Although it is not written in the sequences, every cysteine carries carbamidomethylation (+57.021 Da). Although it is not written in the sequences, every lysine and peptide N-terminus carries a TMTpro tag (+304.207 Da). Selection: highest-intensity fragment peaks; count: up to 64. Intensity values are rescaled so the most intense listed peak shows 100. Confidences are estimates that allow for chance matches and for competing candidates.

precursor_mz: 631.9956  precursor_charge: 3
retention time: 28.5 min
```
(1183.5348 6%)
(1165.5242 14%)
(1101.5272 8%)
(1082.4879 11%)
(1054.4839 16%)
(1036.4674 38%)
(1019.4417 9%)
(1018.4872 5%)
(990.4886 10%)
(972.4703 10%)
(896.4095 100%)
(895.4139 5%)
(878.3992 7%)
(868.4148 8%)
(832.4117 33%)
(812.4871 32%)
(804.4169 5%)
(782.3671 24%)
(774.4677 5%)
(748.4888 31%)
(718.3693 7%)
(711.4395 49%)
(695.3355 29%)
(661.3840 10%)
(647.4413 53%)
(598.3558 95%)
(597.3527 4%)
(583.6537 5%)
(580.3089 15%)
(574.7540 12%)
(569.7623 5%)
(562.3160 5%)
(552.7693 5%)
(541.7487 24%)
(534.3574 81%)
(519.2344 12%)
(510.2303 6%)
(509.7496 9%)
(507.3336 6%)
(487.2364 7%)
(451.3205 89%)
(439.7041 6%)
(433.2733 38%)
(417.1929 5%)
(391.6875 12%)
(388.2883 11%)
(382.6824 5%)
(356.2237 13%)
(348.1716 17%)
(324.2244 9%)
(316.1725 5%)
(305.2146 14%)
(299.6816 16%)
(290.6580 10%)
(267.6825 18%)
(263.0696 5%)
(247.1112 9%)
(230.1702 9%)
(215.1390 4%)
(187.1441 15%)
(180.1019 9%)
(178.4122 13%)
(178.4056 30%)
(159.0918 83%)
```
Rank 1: QM(+15.99)DSNWTLM(+15.99)K (99%)
Theoretical neutral mass: 1892.9622 Da
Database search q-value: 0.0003
Protein: Xaa-Pro aminopeptidase 1 (XPNPEP1, Q9NQW7)
Observed mass: 1892.965 Da
Residues the ladder does not order: none
Explained peaks:
| m/z | ion |
|---|---|
| 451.3205 | y1+ |
| 598.3558 | y2+ |
| 299.6816 | y2++ |
| 711.4395 | y3+ |
| 356.2237 | y3++ |
| 812.4871 | y4+ |
| 433.2733 | b1+ |
| 580.3089 | b2+ |
| 695.3355 | b3+ |
| 782.3671 | b4+ |
| 896.4095 | b5+ |
| 1082.4879 | b6+ |
| 1183.5348 | b7+ |
| 534.3574 | y2-CH4SO+ |
| 267.6825 | y2-CH4SO++ |
| 647.4413 | y3-CH4SO+ |
| 324.2244 | y3-CH4SO++ |
| 748.4888 | y4-CH4SO+ |
| 718.3693 | b4-CH4SO+ |
| 832.4117 | b5-CH4SO+ |
| 878.3992 | b5-H2O+ |
| 1018.4872 | b6-CH4SO+ |
| 1165.5242 | b7-H2O+ |
| 868.4148 | a5+ |
| 187.1441 | internal TL-CO |
| 215.1390 | internal TL |
| 263.0696 | internal M(+15.99)D |
| 159.0918 | immonium W |
| 305.2146 | cleaved tag |

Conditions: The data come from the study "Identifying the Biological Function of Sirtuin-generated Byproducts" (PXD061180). The material is from Homo sapiens. Sample details: strain: HCT116; material: cell lysate; extract: soluble fraction after 48-58 °C heat gradient; multiplexed treatments: water control, O-acetyl-ADP-ribose, ADP-ribose, nicotinamide, NAD, AMP (1 mM each). Enzyme: trypsin. MS instrument: Orbitrap Fusion Lumos | fragmentation: HCD.